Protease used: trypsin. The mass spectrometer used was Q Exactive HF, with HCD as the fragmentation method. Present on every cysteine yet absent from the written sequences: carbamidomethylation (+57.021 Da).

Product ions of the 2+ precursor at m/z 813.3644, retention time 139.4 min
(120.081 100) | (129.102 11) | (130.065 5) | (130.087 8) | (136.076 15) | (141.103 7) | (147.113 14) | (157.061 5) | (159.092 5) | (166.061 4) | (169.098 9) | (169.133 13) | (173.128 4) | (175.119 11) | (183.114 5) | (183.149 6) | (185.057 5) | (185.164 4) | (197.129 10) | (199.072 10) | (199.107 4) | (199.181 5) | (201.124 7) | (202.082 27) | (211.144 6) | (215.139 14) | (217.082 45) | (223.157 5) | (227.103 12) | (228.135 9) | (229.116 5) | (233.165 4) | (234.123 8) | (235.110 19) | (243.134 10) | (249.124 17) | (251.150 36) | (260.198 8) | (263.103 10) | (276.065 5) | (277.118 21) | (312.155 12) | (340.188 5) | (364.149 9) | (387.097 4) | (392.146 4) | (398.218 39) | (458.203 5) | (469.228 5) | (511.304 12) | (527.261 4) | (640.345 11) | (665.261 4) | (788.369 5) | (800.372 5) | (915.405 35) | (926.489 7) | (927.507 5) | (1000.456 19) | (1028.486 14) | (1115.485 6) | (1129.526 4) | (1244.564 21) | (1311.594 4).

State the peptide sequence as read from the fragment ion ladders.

A precursor at m/z 813.3644 with charge 2+ means a neutral mass of 1624.714 Da.

b-ion series, N-terminus onward, starting at 1.007 (a proton):
b2 251.150: +250.143 = a mass that would fit H + L/I
b3 398.218: +147.068 = F
b4 511.304: +113.086 = L/I
b5 640.345: +129.041 = E
b6 800.372: +160.027 = C(+57.02)
b7 915.405: +115.033 = D
b8 1028.486: +113.081 = L/I
b9 1129.526: +101.040 = T
b10 1244.564: +115.038 = D
Whole peptide (MH+, less water) minus the last b ion: 363.15 = an unread stretch

The steps fix <250.143>FLECDLTD<363.15>, where a mass stands for residues that they leave open. L stands for leucine or isoleucine, which have the same mass.

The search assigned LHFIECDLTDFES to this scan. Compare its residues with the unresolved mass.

250.143 = LH (calculated 250.143)
363.15 = FES (calculated 363.143)
Total: 1624.708 Da calculated, 1624.714 Da from the precursor.

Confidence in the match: 99%
Fragment matches: 251.150 = b2+, 398.218 = b3+, 511.304 = b4+, 640.345 = b5+, 800.372 = b6+, 915.405 = b7+, 458.203 = b7++, 1028.486 = b8+, 1129.526 = b9+, 1244.564 = b10+, 217.082 = y2-H2O+, 364.149 = y3-H2O+, 223.157 = a2+, 197.129 = internal LT-H2O, 201.124 = internal DL-CO, 215.139 = internal LT, 229.116 = internal DL, 235.110 = internal DF-CO, 243.134 = internal IE, 249.124 = internal FE-CO, 263.103 = internal DF, 276.065 = internal CD, 277.118 = internal FE, 392.146 = internal DFE, 527.261 = internal HFIE, 120.081 = F immonium